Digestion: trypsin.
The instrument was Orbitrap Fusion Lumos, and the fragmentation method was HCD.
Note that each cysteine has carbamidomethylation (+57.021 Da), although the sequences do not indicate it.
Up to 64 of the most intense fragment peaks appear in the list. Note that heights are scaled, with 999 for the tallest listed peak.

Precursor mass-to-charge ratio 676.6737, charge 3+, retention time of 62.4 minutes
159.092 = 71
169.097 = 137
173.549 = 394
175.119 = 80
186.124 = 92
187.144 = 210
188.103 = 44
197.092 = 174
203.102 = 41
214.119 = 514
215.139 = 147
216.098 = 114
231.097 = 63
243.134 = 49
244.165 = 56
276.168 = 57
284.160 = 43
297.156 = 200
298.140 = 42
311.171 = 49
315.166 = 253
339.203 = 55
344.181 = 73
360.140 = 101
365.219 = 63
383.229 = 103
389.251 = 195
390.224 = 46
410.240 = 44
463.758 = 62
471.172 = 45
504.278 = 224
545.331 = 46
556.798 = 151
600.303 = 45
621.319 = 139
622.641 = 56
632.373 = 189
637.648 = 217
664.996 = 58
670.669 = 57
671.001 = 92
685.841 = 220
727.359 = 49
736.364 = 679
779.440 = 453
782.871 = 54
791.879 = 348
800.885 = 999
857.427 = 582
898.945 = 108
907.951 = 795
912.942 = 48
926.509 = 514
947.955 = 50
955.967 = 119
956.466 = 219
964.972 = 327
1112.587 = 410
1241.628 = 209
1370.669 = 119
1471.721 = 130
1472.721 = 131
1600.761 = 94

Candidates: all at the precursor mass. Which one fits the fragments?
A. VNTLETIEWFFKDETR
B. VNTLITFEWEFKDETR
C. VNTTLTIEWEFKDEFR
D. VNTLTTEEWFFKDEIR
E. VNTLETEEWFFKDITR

E (VNTLETEEWFFKDITR). A count of matched b and y ions gives 13 for A, 9 for B, 6 for C, 8 for D and 24 for E.

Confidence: 0.99
Labelled peaks: immonium W = 159.092, y1 = 175.119, a2 = 186.124, internal-TL-CO = 187.144, internal-NT-CO = 188.103, b2-NH3 = 197.092, internal-ET-CO = 203.102, b2 = 214.119, internal-TL = 215.139, internal-NT = 216.098, internal-ET = 231.097, internal-LE = 243.134, y2 = 276.168, b3-H2O = 297.156, b3-NH3 = 298.140, b3 = 315.166, internal-TLE = 344.181, internal-ETE = 360.140, y3 = 389.251, y6^2+ = 390.224, b4-H2O = 410.240, y7^2+ = 463.758, y4 = 504.278, y8^2+ = 556.798, y9^2+ = 621.319, y5 = 632.373, precursor-H2O^3+ = 670.669, precursor-NH3^3+ = 671.001, y10^2+ = 685.841, y11-H2O^2+ = 727.359, y11^2+ = 736.364, y6 = 779.440, y12-H2O^2+ = 791.879, y12^2+ = 800.885, y13^2+ = 857.427, y14-H2O^2+ = 898.945, y14^2+ = 907.951, y7 = 926.509, y15-H2O^2+ = 955.967, y15-NH3^2+ = 956.466, y15^2+ = 964.972, y8 = 1112.587, y9 = 1241.628, y10 = 1370.669, y11 = 1471.721, y11 iso1 = 1472.721, y12 = 1600.761